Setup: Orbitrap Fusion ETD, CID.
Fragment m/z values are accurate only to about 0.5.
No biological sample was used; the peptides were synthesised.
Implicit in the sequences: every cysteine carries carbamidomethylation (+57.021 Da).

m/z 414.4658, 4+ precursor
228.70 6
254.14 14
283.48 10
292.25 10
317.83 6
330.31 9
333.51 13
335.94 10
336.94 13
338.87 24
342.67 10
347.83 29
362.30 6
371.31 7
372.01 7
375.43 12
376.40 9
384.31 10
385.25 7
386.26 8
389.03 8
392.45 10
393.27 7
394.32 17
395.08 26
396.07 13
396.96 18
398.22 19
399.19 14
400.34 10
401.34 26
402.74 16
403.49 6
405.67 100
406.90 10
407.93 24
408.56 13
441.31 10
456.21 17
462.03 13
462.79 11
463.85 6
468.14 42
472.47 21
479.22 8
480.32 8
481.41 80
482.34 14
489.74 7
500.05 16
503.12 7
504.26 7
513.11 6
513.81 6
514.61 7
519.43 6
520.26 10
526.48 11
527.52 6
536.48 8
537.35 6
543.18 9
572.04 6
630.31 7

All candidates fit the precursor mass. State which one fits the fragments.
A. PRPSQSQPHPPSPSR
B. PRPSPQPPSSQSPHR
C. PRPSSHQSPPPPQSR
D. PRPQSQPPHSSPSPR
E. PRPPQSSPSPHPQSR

Option D.

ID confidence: 0.99
What each peak is:
mz,ion
254.14,b2 or y2-H2O
347.83,b6 2+
384.31,y7 2+
456.21,y4
468.14,y13 3+
479.22,b4
481.41,y9 2+
543.18,y5
630.31,y6